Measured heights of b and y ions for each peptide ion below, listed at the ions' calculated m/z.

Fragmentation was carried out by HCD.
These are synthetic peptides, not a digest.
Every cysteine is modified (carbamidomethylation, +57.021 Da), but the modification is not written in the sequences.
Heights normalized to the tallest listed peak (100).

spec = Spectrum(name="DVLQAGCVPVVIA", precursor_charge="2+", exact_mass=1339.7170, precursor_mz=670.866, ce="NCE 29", productMz=np.array([203.1390, 215.1026, 302.2074, 328.1867, 456.2453, 498.3286, 527.2824, 584.3038, 597.3970, 744.3345, 843.4029, 885.4863, 940.4557, 1013.5448, 1039.5240, 1138.5925]), i=np.array([100, 28, 12, 22, 19, 25, 25, 19, 4, 21, 90, 2, 8, 2, 35, 25]), annotation=["y2", "b2", "y3", "b3", "b4", "y5", "b5", "b6", "y6", "b7", "b8", "y9", "b9", "y10", "b10", "b11"])

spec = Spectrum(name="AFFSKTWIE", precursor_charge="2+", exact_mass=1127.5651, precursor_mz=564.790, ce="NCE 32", productMz=np.array([148.0604, 219.1128, 261.1445, 366.1812, 447.2238, 453.2133, 548.2715, 581.3082, 676.3665, 682.3559, 763.3985, 868.4352, 910.4669]), i=np.array([79, 80, 29, 10, 7, 6, 6, 7, 22, 18, 100, 24, 87]), annotation=["y1", "b2", "y2", "b3", "y3", "b4", "y4", "b5", "y5", "b6", "y6", "b7", "y7"])

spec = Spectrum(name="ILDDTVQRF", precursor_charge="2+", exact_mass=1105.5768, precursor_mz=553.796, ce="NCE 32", productMz=np.array([166.0863, 227.1754, 322.1874, 342.2024, 450.2459, 549.3143, 650.3621, 765.3890, 880.4159, 993.5000]), i=np.array([1, 13, 4, 3, 8, 7, 21, 24, 100, 32]), annotation=["y1", "b2", "y2", "b3", "y3", "y4", "y5", "y6", "y7", "y8"])

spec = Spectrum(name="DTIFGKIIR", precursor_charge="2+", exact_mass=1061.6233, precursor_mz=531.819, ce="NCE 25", productMz=np.array([175.1190, 217.0819, 288.2030, 330.1660, 367.2396, 401.2871, 423.7816, 474.3055, 477.2344, 529.3820, 534.2559, 586.4035, 662.3508, 733.4719, 775.4349, 846.5560, 888.5189]), i=np.array([9, 22, 4, 22, 33, 11, 49, 30, 5, 7, 2, 63, 2, 100, 4, 21, 5]), annotation=["y1", "b2", "y2", "b3", "y6²⁺", "y3", "y7²⁺", "y8²⁺", "b4", "y4", "b5", "y5", "b6", "y6", "b7", "y7", "b8"])

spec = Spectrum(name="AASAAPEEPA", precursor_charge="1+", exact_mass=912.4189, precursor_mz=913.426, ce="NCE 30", productMz=np.array([187.1077, 230.1135, 301.1506, 316.1503, 372.1878, 542.2457, 613.2828, 727.3257]), i=np.array([49, 14, 28, 12, 26, 100, 12, 11]), annotation=["y2", "b3", "b4", "y3", "b5", "y5", "y6", "b8"])

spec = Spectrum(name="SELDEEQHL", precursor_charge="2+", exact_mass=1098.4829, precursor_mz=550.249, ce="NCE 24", productMz=np.array([217.0819, 269.1608, 330.1660, 397.2194, 442.2114, 445.1929, 484.7014, 506.7327, 526.2620, 574.2355, 655.3046, 703.2781, 770.3315, 883.4156]), i=np.array([100, 7, 17, 5, 33, 8, 3, 3, 12, 3, 21, 1, 67, 91]), annotation=["b2", "y2", "b3", "y3", "y7²⁺", "b4", "b8²⁺", "y8²⁺", "y4", "b5", "y5", "b6", "y6", "y7"])

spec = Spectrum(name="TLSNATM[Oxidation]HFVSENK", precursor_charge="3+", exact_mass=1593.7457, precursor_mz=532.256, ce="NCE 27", productMz=np.array([147.1128, 215.1390, 261.1557, 302.1711, 477.2303, 504.2344, 554.7582, 576.2988, 590.2768, 647.2982, 690.8143, 723.3672, 747.3563, 860.4261, 1007.4615, 1108.5092]), i=np.array([2, 17, 6, 1, 6, 1, 5, 3, 8, 9, 100, 3, 5, 3, 1, 1]), annotation=["y1", "b2", "y2", "b3", "y4", "y8²⁺", "y9²⁺", "y5", "y10²⁺", "y11²⁺", "y12²⁺", "y6", "y13²⁺", "y7", "y8", "y9"])

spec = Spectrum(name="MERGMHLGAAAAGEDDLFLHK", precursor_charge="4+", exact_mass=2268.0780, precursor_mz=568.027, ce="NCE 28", productMz=np.array([147.1128, 272.6657, 284.1717, 329.2078, 371.6598, 386.7213, 397.2558, 399.5269, 428.2018, 444.2347, 456.7126, 492.2311, 508.7560, 509.9316, 527.7497, 537.2667, 544.3242, 555.6179, 563.2682, 572.7853, 598.7868, 599.2980, 605.2534, 608.3038, 627.2975, 643.8224, 657.4083, 679.3409, 691.8188, 707.8517, 742.3123, 749.3323, 764.3937, 772.4352, 806.8458, 855.3964, 863.3878, 887.4622, 936.9220, 1016.5048, 1054.4921, 1073.5262, 1144.5634]), i=np.array([19, 3, 24, 14, 35, 13, 17, 2, 21, 16, 17, 37, 5, 2, 65, 16, 45, 4, 100, 9, 55, 31, 5, 12, 58, 7, 20, 6, 25, 19, 26, 15, 5, 20, 50, 6, 9, 31, 5, 5, 2, 15, 7]), annotation=["y1", "y4²⁺", "y2", "y5²⁺", "b6²⁺", "y6²⁺", "y3", "b12³⁺", "b7²⁺", "y7²⁺", "b8²⁺", "b9²⁺", "y8²⁺", "y15³⁺", "b10²⁺", "y9²⁺", "y4", "y16³⁺", "b11²⁺", "y10²⁺", "b12²⁺", "y17³⁺", "b5", "y11²⁺", "b13²⁺", "y12²⁺", "y5", "y13²⁺", "b14²⁺", "y14²⁺", "b6", "b15²⁺", "y15²⁺", "y6", "b16²⁺", "b7", "b17²⁺", "y7", "b18²⁺", "y8", "b10", "y9", "y10"])